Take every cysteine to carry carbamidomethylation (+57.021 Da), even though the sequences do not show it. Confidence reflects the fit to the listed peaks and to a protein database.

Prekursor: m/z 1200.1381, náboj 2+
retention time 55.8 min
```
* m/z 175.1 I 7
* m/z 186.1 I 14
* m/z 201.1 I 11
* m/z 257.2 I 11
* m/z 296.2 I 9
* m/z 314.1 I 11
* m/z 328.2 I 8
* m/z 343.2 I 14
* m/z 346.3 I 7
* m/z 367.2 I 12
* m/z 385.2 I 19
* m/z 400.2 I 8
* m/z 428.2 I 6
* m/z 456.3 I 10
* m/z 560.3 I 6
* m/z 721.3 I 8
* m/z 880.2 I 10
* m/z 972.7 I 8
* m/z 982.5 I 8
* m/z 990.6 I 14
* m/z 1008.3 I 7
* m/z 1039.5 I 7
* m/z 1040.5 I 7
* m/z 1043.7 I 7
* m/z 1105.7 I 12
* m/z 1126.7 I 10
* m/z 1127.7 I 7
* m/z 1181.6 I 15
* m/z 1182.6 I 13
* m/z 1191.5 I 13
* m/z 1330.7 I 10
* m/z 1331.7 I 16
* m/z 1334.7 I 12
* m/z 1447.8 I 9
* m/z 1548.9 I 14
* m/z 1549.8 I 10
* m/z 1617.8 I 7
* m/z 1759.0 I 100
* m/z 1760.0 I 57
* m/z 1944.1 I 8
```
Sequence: EAIAAGKPITLNDDVMNATSLVR
ID confidence: 0.99
Competing matches: -
Formula: C102H175N29O35S
Share of listed intensity explained: 73%
Bond coverage: 11 of 22
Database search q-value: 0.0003
Protein: Uncharacterized protein (Tb09.160.4750, Q38ET1)
Residues: 360-382
Protein's organism: Trypanosoma brucei
Stretches of unproven order: E1-A2, G6-K7, P8-I9, N12-D13, V15-V22
Fragment assignments: y1 175.1; y9 990.6; y10 1105.7; y12 1334.7; y13 1447.8; y14 1548.9; y16 1759.0; y16^2 880.2; y18 1944.1; y18^2 972.7; y19^2 1008.3; y20^2 1043.7; b2 201.1; b3 314.1; b4 385.2; b5 456.3; y2-17 257.2; y22-18^2 1126.7; b3-18 296.2; b4-18 367.2; b8-17 721.3; a5 428.2; precursor-18^2 1191.5; y14+i 1549.8; y16+i 1760.0

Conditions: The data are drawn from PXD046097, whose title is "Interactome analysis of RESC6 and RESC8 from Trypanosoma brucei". The sample derives from Trypanosoma brucei. Biotin labelling (100 µM, 20 min), mitochondrial isolation, streptavidin bead pulldown, SDS-aided on-bead precipitation and trypsin digestion; nano-LC on a 65 cm CSH C18 column, Orbitrap Fusion Lumos, DDA with HCD and ion trap MS2. The sample: strain: procyclic form 29-13; material: mitochondrial extract; extract: streptavidin pulldown of biotinylated proteins; genotype: RESC8-TurboID, RESC14 RNAi. Protein cleavage by trypsin. Peptides were fragmented with HCD and the spectra were recorded on Orbitrap Fusion Lumos. Low-resolution MS/MS; allow 0.5 m/z on fragment masses.